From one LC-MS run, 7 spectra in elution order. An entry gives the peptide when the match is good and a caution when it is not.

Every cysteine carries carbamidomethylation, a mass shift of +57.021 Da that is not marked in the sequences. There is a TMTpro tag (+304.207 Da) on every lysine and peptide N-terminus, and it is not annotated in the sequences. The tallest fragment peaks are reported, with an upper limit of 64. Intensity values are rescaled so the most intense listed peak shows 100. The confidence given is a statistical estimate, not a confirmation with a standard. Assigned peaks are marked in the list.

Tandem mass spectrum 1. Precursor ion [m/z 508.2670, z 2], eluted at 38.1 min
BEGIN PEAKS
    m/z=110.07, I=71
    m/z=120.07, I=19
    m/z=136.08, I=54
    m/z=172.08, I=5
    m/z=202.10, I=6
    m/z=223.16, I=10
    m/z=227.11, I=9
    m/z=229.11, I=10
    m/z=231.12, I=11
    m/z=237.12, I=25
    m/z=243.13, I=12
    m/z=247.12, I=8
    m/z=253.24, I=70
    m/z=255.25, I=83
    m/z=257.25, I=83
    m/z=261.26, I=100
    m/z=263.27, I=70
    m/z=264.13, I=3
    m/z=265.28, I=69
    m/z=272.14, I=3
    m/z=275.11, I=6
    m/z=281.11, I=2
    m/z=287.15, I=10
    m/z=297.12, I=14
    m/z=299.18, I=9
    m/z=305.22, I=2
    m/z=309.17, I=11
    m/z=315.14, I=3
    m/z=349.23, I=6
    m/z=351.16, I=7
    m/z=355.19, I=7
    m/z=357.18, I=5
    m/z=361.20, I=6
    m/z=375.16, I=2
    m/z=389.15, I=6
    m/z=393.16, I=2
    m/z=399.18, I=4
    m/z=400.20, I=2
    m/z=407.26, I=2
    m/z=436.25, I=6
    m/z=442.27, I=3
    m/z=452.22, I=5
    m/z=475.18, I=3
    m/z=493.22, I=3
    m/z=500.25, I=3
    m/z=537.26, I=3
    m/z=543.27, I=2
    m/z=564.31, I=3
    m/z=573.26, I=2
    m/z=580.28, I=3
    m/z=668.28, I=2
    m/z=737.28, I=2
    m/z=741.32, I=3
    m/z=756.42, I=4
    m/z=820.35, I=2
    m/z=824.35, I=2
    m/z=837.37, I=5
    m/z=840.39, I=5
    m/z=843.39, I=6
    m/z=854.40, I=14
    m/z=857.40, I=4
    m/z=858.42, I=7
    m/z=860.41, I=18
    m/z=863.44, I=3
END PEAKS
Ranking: unknown
Observed mass: 1014.519 Da

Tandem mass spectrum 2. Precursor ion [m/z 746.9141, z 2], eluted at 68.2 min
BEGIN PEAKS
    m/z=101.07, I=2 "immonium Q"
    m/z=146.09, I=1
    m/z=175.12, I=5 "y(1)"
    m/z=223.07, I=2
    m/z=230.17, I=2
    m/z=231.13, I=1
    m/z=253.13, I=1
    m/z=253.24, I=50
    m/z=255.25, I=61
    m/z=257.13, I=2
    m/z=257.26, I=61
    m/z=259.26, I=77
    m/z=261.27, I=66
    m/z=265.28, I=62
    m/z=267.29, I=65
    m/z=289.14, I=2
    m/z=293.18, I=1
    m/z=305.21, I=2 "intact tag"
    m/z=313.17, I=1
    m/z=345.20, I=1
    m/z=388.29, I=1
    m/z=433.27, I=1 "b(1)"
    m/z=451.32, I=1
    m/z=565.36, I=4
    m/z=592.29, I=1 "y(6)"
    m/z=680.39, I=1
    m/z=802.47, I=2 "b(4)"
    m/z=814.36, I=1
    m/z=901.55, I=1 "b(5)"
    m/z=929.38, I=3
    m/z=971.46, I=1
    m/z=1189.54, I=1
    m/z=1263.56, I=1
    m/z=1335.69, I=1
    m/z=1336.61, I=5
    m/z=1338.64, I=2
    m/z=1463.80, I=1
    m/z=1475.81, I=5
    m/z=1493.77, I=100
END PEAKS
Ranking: {"QQQLVGSAMAR": "80%"}
Observed mass: 1491.814 Da
Likely interfering peptide: MSCMDNK, 2+, precursor 747.37. Ions: y(1) 451.32, y(2) 565.36, y(3) 680.39, b(4) 814.36, b(5) 929.38, y(5) 971.46

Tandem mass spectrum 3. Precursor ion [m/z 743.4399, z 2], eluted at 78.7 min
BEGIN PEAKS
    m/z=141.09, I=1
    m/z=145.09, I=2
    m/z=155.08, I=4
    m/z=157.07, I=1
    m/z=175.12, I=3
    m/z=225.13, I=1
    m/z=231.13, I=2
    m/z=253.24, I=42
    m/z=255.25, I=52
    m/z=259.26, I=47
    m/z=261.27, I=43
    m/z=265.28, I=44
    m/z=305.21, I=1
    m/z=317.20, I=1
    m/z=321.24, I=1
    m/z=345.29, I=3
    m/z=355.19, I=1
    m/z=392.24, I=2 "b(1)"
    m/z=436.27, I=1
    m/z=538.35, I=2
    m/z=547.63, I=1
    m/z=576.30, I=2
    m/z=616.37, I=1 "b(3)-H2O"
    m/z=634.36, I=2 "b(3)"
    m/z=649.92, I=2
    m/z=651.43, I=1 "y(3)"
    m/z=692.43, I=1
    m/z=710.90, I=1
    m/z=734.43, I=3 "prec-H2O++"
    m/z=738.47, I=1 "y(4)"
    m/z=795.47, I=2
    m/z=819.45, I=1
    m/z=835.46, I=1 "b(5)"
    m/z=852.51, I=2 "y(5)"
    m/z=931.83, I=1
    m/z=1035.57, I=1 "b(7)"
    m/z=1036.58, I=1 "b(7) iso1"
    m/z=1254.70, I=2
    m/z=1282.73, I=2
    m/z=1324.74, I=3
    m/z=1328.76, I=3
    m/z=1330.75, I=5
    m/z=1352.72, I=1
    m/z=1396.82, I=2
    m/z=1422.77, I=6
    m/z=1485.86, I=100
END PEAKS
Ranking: {"SLENSTVK": "70%"}
Observed mass: 1484.865 Da

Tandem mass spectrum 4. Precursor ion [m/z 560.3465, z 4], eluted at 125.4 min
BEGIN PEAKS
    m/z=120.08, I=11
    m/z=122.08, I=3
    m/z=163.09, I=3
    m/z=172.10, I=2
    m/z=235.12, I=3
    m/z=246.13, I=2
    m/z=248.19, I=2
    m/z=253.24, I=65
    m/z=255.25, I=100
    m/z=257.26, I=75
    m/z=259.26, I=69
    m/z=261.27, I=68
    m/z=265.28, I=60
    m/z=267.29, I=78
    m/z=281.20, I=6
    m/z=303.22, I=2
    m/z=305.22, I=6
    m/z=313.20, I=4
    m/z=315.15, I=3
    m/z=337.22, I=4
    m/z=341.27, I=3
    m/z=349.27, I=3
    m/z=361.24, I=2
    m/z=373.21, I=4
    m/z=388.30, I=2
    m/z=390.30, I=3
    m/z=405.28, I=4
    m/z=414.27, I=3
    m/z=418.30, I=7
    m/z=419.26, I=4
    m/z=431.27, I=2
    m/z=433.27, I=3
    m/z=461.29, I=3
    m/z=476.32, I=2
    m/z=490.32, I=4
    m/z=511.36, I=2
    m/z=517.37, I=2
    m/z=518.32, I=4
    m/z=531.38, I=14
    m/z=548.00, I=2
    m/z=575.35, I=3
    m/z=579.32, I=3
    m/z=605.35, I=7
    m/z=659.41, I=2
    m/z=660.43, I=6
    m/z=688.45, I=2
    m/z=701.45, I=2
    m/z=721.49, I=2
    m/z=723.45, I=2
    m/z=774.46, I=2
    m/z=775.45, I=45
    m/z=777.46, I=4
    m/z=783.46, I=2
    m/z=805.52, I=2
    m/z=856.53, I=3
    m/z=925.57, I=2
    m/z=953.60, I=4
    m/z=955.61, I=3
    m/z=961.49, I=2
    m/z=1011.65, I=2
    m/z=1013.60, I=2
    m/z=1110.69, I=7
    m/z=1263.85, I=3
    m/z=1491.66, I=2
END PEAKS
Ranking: unidentified
Observed mass: 2237.357 Da

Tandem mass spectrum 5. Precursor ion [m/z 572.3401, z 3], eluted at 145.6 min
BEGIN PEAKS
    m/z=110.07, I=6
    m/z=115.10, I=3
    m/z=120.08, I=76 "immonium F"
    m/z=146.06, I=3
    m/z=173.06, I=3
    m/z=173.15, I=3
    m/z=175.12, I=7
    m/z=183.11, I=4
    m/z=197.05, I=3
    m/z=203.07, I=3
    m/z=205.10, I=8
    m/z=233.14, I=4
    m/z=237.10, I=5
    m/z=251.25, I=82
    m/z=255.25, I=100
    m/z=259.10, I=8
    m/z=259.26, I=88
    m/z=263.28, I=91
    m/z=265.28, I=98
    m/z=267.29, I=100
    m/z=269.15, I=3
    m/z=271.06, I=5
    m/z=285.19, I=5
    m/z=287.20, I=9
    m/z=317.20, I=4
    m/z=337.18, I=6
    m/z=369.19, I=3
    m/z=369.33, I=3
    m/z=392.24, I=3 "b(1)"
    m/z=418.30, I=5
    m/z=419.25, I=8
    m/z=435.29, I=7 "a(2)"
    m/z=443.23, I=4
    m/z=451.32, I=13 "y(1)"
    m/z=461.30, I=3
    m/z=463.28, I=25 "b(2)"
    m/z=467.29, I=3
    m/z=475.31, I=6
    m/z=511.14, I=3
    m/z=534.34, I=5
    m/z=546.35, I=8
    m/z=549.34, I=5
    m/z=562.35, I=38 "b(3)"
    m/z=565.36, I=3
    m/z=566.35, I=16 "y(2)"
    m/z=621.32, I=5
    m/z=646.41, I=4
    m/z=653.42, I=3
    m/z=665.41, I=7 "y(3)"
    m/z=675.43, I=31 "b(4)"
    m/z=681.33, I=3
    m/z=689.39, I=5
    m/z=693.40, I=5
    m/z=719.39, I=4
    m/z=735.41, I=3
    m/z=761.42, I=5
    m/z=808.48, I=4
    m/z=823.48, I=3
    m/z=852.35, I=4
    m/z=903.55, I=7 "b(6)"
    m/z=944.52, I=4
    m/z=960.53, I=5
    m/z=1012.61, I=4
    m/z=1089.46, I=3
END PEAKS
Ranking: {"SAVLLDFVDK": "85%"}
Monoisotopic mass: 1714.0162 Da
Intensity explained: 22%
Protein: Phosphatase, orphan 2 (Phospho2, G3GU90)
Observed mass: 1713.998 Da

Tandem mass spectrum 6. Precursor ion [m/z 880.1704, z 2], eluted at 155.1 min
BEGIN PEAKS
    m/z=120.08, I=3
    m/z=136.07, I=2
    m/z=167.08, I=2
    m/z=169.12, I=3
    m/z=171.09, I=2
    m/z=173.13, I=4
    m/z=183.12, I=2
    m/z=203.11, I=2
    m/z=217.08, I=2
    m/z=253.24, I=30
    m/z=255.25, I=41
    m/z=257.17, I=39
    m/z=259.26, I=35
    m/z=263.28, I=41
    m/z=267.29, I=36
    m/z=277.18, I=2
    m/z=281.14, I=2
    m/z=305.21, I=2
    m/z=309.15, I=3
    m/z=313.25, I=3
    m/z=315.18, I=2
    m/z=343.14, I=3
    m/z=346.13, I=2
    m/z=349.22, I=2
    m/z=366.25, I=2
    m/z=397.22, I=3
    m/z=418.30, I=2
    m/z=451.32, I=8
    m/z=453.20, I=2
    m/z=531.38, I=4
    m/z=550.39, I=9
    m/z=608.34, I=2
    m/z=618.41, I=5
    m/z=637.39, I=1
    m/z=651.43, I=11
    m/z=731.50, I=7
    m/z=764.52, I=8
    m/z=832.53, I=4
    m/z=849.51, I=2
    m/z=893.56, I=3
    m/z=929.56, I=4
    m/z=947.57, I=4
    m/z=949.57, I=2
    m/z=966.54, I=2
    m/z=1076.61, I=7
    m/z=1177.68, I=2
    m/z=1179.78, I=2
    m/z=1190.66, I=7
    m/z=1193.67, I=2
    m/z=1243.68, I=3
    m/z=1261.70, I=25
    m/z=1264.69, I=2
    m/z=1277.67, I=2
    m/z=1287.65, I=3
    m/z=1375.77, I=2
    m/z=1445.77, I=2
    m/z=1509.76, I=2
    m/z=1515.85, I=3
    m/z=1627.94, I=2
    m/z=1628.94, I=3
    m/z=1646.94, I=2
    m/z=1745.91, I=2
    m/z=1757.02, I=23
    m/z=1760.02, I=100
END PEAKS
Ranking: unassigned
Observed mass: 1758.326 Da
Some peaks fit a peptide that may have been co-isolated: LISLTDENALAGNEELTVK, 3+, precursor 880.16. Ions: y(1) 451.32, b(2) 531.38, y(2) 550.39, b(3) 618.41, b(4) 731.50, y(4) 764.52, y(5) 893.56, b(6) 947.57, b(7) 1076.61, b(8) 1190.66, y(8) 1193.67, b(9) 1261.70, b(14) 1745.91

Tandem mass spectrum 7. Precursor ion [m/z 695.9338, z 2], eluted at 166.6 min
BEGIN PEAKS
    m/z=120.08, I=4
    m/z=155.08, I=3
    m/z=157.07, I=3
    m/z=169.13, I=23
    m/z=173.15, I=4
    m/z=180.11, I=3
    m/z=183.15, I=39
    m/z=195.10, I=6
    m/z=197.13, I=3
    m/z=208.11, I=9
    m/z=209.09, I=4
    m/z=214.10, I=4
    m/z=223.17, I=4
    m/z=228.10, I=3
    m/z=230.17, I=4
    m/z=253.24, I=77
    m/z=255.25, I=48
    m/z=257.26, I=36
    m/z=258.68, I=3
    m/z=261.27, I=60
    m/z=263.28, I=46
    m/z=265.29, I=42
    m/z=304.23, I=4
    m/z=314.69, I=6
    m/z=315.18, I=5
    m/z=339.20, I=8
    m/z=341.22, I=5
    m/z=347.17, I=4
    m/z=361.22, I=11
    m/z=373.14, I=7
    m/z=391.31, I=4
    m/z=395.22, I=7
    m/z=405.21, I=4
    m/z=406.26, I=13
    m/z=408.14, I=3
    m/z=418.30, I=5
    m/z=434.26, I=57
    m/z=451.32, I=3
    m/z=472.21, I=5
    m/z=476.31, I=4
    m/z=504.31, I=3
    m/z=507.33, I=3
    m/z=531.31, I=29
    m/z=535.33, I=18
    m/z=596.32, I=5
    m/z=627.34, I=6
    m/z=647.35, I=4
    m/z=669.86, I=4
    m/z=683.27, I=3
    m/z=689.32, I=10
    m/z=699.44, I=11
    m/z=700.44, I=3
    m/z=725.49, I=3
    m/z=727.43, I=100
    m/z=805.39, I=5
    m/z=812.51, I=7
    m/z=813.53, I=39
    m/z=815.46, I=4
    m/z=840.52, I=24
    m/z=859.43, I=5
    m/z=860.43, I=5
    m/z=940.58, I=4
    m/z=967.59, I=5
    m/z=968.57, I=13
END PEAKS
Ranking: no reliable match
Observed mass: 1389.853 Da

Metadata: The sample is from Cricetulus griseus. Cell pellets lysed in RIPA, reduced/alkylated, on-bead trypsin digestion (KingFisher), TMTpro 16plex labeling, mixed, high-pH reversed-phase fractionation; nanoLC on Aurora C18 column with timsTOF Pro in DDA-PASEF positive mode. The sample: run type: fraction series; strain: CHO-K1 GS; material: cells; extract: tryptic peptides, high pH reversed-phase fraction; fraction: fraction 3. Proteolytic enzyme: trypsin. For these measurements the instrument was timsTOF Pro.